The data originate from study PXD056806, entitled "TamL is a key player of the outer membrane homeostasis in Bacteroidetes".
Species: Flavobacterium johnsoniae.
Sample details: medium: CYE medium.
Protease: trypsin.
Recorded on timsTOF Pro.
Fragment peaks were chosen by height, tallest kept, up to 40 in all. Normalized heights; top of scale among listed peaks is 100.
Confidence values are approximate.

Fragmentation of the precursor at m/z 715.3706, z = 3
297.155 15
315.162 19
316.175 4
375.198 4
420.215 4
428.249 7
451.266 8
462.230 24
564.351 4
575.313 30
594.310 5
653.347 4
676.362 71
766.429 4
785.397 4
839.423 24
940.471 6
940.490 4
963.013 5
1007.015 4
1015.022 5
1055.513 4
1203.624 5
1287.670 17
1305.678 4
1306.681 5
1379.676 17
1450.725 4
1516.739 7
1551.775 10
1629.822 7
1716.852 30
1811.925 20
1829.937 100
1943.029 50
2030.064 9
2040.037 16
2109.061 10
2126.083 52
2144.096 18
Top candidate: NSIISLHPDINTYTISEAR
Confidence in the match: 0.50
Alternative assignments: NSILSLHPDINTYTISEAR (0.50)
Measured neutral mass: 2143.090 Da
Annotated peaks, assuming the first: 297.155: b(3)-H2O | 375.198: y(3) | 420.215: y(7)++ | 428.249: b(4) | 451.266: internal-ISLH | 462.230: y(4) | 575.313: y(5) | 594.310: b(11)-NH3++ | 653.347: b(12)++ | 676.362: y(6) | 785.397: b(14)++ | 839.423: y(7) | 940.471: y(8) | 963.013: y(17)-H2O++ | 1007.015: y(18)-NH3++ | 1287.670: b(12)-H2O | 1305.678: b(12) | 1306.681: b(12) 13C | 1379.676: y(12) | 1450.725: b(13)-H2O | 1516.739: y(13) | 1551.775: b(14)-H2O | 1629.822: y(14) | 1716.852: y(15) | 1811.925: y(16)-H2O | 1829.937: y(16) | 1943.029: y(17) | 2030.064: y(18) | 2144.096: parent